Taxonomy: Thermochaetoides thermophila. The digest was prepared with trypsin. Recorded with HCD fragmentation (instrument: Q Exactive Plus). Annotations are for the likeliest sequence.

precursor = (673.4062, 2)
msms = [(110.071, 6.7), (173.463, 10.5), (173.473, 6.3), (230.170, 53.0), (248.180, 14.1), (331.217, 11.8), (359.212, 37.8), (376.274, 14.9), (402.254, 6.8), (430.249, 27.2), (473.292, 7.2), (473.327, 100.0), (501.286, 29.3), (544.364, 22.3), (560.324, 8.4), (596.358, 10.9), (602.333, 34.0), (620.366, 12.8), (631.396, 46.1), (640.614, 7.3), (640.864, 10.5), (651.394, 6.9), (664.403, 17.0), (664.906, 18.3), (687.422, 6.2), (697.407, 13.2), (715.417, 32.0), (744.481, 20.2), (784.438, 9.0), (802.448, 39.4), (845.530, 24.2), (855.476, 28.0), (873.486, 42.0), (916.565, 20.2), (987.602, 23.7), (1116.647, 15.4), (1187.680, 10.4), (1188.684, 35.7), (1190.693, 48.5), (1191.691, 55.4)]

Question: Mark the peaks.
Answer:
- y1, 376.274
- y2, 473.327
- y3, 544.364
- y4, 631.396
- y5, 744.481
- y6, 845.530
- y7, 916.565
- y8, 987.602
- b1, 359.212
- b2, 430.249
- b3, 501.286
- b4, 602.333
- b5, 715.417
- b6, 802.448
- b7, 873.486
- b5-H2O, 697.407
- b6-H2O, 784.438
- b7-H2O, 855.476
- a1, 331.217
- a2, 402.254
- a3, 473.292
- a5, 687.422
- parent-H2O++, 664.403
- whole tag, 230.170
- parent-H2O++ 13C, 664.906

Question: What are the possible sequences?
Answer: (tmt)-EAATISAPK(tmt) (confidence 99%)

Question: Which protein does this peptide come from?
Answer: Putative RNA-binding protein (CTHT_0013570, G0S1H0, Chaetomium thermophilum), residues 396 to 404.